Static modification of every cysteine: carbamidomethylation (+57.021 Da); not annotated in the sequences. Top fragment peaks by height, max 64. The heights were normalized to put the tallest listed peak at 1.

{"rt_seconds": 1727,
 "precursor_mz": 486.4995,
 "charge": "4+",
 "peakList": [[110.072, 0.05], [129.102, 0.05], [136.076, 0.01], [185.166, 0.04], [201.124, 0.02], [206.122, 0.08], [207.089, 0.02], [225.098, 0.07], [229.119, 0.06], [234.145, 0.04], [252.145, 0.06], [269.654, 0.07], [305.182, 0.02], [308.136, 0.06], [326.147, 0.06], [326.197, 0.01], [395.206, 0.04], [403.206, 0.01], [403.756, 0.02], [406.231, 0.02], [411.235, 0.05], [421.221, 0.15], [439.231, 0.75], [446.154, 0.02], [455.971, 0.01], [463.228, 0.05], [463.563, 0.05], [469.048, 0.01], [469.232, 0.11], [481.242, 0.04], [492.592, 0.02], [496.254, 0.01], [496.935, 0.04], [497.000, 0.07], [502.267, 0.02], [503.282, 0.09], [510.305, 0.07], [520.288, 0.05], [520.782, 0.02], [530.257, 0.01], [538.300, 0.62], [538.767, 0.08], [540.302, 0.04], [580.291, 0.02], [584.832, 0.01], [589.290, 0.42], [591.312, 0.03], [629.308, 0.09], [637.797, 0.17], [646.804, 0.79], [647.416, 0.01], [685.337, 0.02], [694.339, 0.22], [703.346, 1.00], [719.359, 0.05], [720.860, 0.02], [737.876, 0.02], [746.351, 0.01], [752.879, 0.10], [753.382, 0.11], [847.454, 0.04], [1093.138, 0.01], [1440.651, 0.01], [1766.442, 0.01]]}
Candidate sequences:
* HSTIVLDTNDKESPTASK (prob. 99%)
Backbone bonds with an ion: 13 of 17
Protein: Rho GTPase-activating protein 12 (ARHGAP12, Q8IWW6)
Location: 422-439
Protein's organism: Homo sapiens
Residues whose order the peaks leave open: H1-S2, N9-D10, E12-S13, S17-K18
Matched peaks:
immonium H 110.072
y1-H2O 129.102
int(LD-CO) 201.124
b2-H2O 207.089
b2 225.098
int(LD) 229.119
y2 234.145
y5++ 252.145
b5++ 269.654
y3 305.182
b3-H2O 308.136
b3 326.147
b6++ 326.197
y4 406.231
a4 411.235
b4-H2O 421.221
b4 439.231
int(DTND) 446.154
y13+++ 469.232
y5 503.282
a5 510.305
b5-H2O 520.288
y10-NH3++ 530.257
b5 538.300
y10++ 538.767
y11++ 589.290
y12-H2O++ 637.797
y12++ 646.804
y13-H2O++ 694.339
y13++ 703.346
y7 719.359
b13++ 720.860
y14++ 752.879
y14++ M+1 753.382
y8 847.454

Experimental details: Sample origin: Homo sapiens. Digestion protease: trypsin. Fragmentation used: HCD.